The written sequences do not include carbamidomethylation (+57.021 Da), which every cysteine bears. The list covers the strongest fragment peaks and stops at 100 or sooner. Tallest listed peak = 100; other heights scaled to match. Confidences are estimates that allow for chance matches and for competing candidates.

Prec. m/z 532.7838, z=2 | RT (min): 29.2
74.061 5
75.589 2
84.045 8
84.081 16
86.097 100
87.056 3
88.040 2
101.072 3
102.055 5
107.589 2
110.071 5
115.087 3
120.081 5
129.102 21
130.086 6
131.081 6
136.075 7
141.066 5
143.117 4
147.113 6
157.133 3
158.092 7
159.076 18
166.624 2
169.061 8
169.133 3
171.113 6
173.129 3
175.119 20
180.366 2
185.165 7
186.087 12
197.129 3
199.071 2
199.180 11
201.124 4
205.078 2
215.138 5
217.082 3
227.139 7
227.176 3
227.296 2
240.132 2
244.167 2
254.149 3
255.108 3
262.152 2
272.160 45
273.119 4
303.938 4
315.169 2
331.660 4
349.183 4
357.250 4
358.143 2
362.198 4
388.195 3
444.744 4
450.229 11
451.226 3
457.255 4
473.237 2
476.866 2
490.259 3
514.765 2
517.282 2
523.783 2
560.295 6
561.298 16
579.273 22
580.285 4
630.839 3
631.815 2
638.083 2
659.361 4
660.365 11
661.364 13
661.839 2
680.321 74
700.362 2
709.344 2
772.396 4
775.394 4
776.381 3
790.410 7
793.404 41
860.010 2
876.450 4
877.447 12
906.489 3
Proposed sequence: TGLLTETSSR 0.99
Modifications: none
Elemental formula: C43H77N13O18
Error: +2.0 ppm
Share of listed intensity explained: 60%
Taxon: Mus musculus
Measured neutral mass: 1063.553 Da
Stretches of unproven order: T1-G2
Ions assigned: 74.061 a_1; 84.045 immonium E-H2O; 86.097 immonium L/I; 102.055 immonium E; 131.081 a_2; 141.066 b_2-H2O; 143.117 internal GL-CO; 158.092 y_1-NH3; 159.076 b_2; 171.113 internal GL; 175.119 y_1; 197.129 internal LT-H2O; 199.180 internal LL-CO; 215.138 internal LT; 227.176 internal LL; 244.167 a_3; 254.149 b_3-H2O; 262.152 y_2; 272.160 b_3; 331.660 y_6-H2O 2+; 349.183 y_3; 444.744 y_8-H2O 2+; 450.229 y_4; 579.273 y_5; 680.321 y_6; 775.394 y_7-H2O; 776.381 y_7-NH3; 793.404 y_7; 906.489 y_8

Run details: The sample was prepared from Mus musculus. Digestion was done with trypsin. Setup: Q Exactive HF, HCD.